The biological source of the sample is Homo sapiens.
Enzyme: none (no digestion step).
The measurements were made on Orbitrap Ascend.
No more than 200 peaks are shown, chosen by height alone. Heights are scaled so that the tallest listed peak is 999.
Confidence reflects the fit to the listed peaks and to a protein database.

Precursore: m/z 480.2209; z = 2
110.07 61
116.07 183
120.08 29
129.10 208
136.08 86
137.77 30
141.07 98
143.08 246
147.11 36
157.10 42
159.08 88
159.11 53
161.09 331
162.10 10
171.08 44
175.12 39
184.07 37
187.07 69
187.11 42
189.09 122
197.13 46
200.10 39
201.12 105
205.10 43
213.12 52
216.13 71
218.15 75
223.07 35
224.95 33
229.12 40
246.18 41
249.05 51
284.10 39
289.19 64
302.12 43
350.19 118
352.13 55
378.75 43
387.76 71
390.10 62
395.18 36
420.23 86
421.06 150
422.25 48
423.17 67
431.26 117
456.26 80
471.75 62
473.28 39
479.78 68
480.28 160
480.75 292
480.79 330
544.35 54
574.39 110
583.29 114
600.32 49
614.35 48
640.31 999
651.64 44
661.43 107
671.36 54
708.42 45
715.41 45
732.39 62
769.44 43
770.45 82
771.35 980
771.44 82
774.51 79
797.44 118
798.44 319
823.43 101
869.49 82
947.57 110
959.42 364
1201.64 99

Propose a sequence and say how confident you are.
STMGYMAAK (prob. 99%)

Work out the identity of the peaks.
- y6, 640.31
- y7, 771.35
- a2, 161.09
- y1-H2O, 129.10
- b2, 189.09
- y5, 583.29
- y2-NH3, 201.12
- y4, 420.23
- Imm-Y, 136.08
- y2, 218.15
- internal GYMA, 423.17
- y3, 289.19
- internal MGY, 352.13
- b2-H2O, 171.08
- b3-H2O, 302.12
- y1, 147.11
- a2+i, 162.10
Probable co-eluting peptide: GELSKVTKV, 2+, precursor 480.79. Ions: b2 187.07, y2 246.18, y5 574.39, b6 614.35, y6 661.43, y7 774.51